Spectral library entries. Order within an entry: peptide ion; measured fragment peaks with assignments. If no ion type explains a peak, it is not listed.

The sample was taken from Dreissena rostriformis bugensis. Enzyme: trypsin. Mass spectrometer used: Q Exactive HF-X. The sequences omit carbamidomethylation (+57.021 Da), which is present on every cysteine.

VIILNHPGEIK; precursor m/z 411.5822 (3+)
185.165  1000 [a(2)+]
543.312  883 [y(5)+]
102.055  419 [E immonium]
129.102  388 [y(1)-H2O+]
147.112  386 [y(1)+]
260.196  346 [y(2)+]
110.071  274 [H immonium]
794.411  263 [y(7)+]
130.086  224 [y(1)-NH3+]
907.493  196 [y(8)+]
213.160  193 [b(2)+]
454.253  158 [y(8)++]
680.368  123 [y(6)+]
777.388  82 [y(7)-NH3+]
446.257  80 [y(4)+]
662.356  79 [y(6)-H2O+]
340.689  71 [y(6)++]
445.738  68 [y(8)-NH3++]
510.794  67 [y(9)++]
525.302  62 [y(5)-H2O+]
Estimated probability: 99%

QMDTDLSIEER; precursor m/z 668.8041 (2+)
633.321  1000 [y(5)+]
175.119  829 [y(1)+]
746.404  828 [y(6)+]
1077.506  822 [y(9)+]
861.428  615 [y(7)+]
158.093  580 [y(1)-NH3+]
304.162  478 [y(2)+]
659.801  436 [precursor-H2O++]
962.483  341 [y(8)+]
232.112  286 [a(2)+]
573.199  257 [b(5)-H2O+]
433.203  254 [y(3)+]
243.080  235 [b(2)-NH3+]
101.071  216 [a(1)+]
546.289  204 [y(4)+]
358.108  181 [b(3)-NH3+]
242.097  154 [b(2)-H2O+]
357.120  147 [b(3)-H2O+]
Estimated probability: 99%

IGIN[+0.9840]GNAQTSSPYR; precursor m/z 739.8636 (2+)
1195.531  1000 [y(11)+]
710.345  546 [y(6)+]
136.076  545 [Y immonium]
838.404  418 [y(7)+]
609.299  319 [y(5)+]
909.440  314 [y(8)+]
1080.508  282 [y(10)+]
175.119  230 [y(1)+]
435.235  220 [y(3)+]
143.118  220 [a(2)+]
1023.478  216 [y(9)+]
171.113  201 [b(2)+]
522.266  185 [y(4)+]
358.135  131 [N[+0.9840]GNA internal]
1178.505  125 [y(11)-NH3+]
654.814  99 [y(12)++]
101.071  98 [Q immonium]
1365.633  94 [y(13)+]
287.098  89 [N[+0.9840]GN internal]
821.380  87 [y(7)-NH3+]
731.341  66 [precursor-NH3++]
343.162  62 [GIN[+0.9840]G internal]
Estimated probability: 99%